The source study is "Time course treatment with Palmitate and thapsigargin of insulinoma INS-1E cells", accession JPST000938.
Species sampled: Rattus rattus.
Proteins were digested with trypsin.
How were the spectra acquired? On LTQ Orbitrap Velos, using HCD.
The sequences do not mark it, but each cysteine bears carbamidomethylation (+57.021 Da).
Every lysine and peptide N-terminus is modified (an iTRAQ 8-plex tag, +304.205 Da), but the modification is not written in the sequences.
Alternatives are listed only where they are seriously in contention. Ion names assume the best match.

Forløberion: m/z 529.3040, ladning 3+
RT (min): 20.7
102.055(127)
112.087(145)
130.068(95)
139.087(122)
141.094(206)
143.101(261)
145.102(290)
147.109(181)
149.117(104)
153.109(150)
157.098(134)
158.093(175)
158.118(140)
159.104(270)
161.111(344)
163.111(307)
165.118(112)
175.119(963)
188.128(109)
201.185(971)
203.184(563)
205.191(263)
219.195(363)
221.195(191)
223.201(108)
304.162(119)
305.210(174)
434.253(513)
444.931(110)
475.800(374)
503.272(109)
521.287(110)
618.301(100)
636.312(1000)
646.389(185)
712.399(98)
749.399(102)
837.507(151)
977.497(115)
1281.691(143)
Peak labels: 175.12 (y(1)) | 304.16 (y(2)) | 837.51 (y(4)) | 475.80 (y(5)^2) | 434.25 (b(1)) | 521.29 (b(2)) | 636.31 (b(3)) | 749.40 (b(4)) | 158.09 (y(1)-NH3) | 503.27 (b(2)-H2O) | 618.30 (b(3)-H2O) | 102.06 (E immonium) | 112.09 (R-NH3 immonium) | 305.21 (intact tag)
Sequence: ESDITKER
Assignment confidence: 0.99
Molecular formula: C53[13C]14H116N18[15N]2O23; Calculated monoisotopic mass: 1584.8933 Da; Intensity explained: 41%; Cleavages seen: 6 of 7; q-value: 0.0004; From protein: T-complex protein 1 subunit alpha (Tcp1, P28480); Neutral mass: 1584.890 Da; Residues whose order the peaks leave open: T5-K6